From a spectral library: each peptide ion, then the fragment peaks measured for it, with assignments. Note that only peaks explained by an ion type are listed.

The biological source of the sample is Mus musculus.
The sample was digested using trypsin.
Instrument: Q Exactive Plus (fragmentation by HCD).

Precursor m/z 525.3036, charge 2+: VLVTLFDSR
74.061 4 imm. T
86.097 100 imm. L/I
88.040 3 imm. D
112.087 4 imm. R-NH3
120.081 23 imm. F
158.092 6 y1-NH3+
173.129 9 int(VT-CO)
175.119 24 y1+
183.113 5 int(VT-H2O)
185.165 66 a2+
187.144 5 int(TL-CO)
197.128 2 int(TL-H2O)
201.123 15 int(VT)
213.160 57 b2+
215.139 4 int(TL)
233.164 4 int(LF-CO)
235.107 14 int(FD-CO)
261.160 3 int(LF)
262.151 45 y2+
263.102 2 int(FD)
296.196 7 int(LVT-H2O)
312.227 3 b3+
314.207 6 int(LVT)
377.178 5 y3+
395.264 3 b4-H2O+
507.216 3 y4-NH3+
637.329 19 y5+
721.345 3 y6-NH3+
738.377 46 y6+
819.434 3 y7-H2O+
837.445 48 y7+
950.529 5 y8+
Assignment confidence: secure